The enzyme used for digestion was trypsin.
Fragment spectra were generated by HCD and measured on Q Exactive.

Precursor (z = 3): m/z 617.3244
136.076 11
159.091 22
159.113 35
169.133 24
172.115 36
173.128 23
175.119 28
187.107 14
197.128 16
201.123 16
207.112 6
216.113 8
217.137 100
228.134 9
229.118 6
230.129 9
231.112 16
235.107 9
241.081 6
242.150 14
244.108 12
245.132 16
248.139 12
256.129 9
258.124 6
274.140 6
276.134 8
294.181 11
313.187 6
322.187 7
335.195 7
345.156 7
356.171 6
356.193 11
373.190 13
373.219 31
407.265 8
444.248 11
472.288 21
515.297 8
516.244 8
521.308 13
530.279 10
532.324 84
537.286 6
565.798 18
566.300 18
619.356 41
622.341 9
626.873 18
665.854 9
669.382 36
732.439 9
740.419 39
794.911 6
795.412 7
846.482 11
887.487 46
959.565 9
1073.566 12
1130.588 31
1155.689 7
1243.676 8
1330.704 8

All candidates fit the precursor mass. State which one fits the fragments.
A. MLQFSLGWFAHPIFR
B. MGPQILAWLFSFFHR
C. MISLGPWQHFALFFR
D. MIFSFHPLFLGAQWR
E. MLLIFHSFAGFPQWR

A fits best.

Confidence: firm
Assigned peaks:
- imm W, 159.09
- int(SL-CO), 173.13
- y1, 175.12
- int(SL), 201.12
- int(FS-CO), 207.11
- int(GW-CO), 216.11
- a2, 217.14
- int(FS), 235.11
- int(LQ), 242.15
- int(GW), 244.11
- b2, 245.13
- int(QF-CO), 248.14
- int(QF), 276.13
- y2, 322.19
- y5++, 335.20
- int(FAH), 356.17
- b3, 373.19
- y7++, 444.25
- y4-NH3, 515.30
- y4, 532.32
- y8++, 537.29
- y9++, 565.80
- y9++ M+1, 566.30
- y10++, 622.34
- y11++, 665.85
- y5, 669.38
- y6, 740.42
- y13-NH3++, 794.91
- y13-NH3++ M+1, 795.41
- y7, 887.49
- y8, 1073.57
- y9, 1130.59
- y10, 1243.68
- y11, 1330.70